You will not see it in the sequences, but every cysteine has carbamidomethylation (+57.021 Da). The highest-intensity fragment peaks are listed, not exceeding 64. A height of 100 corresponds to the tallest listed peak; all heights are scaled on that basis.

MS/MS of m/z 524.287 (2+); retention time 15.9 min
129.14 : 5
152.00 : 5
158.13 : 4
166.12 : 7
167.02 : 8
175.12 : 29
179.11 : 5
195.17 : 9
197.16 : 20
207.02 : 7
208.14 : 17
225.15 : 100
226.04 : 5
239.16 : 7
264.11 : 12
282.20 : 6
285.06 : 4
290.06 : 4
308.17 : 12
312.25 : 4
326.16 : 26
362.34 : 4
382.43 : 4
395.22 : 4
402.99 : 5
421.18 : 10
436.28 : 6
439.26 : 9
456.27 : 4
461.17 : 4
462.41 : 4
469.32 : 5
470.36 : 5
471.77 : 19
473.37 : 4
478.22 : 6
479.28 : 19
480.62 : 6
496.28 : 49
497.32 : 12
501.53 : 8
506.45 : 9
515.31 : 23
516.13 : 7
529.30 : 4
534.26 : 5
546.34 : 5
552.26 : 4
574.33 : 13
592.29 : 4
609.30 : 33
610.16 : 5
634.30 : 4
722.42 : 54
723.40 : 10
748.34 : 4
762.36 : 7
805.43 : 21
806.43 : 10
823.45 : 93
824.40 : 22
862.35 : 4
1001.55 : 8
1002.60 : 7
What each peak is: y1 +R 175.12; y2 +H 312.25; y4 +PS 496.28; y5 +L 609.30; y6 +L 722.42; y7 +T 823.45; b2 +SH 225.15; b3 +T 326.16; b4 +L 439.26; b5 +L 552.26; y1-NH3 158.13; y4-H2O 478.22; y4-NH3 479.28; y5-NH3 592.29; y7-H2O 805.43; y8-H2O^2 471.77; b2-H2O 207.02; b3-H2O 308.17; b4-H2O 421.18; b5-H2O 534.26; a2 197.16; parent-H2O^2 515.31; y4 13C 497.32; y5 13C 610.16; y6 13C 723.40; y7 13C 824.40
Matches:
- SHTLLPSHR	99%
Monoisotopic mass: 1046.5621 Da; Share of listed intensity explained: 71%; Backbone bonds with an ion: 6 of 8; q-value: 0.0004; Protein match: Apoptotic chromatin condensation inducer in the nucleus (ACIN1, Q9UKV3); Location: 561-569; Neutral mass: 1046.559 Da; Termini: one end was not made by the enzyme; Stretches of unproven order: S1-H2, P6-S7

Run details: In terms of species, the sample is from Homo sapiens. Recorded for this sample: run type: fraction series; strain: HCCLM3; material: cultured cells; health: hepatocellular carcinoma; medium: DMEM with 10% fetal bovine serum; extract: whole-cell lysate tryptic peptides, high-pH reversed-phase fractionated; fraction: 4. Proteins were cut into peptides with trypsin. Recorded with HCD fragmentation (instrument: Q Exactive HF). Fragment m/z values are accurate only to about 0.5.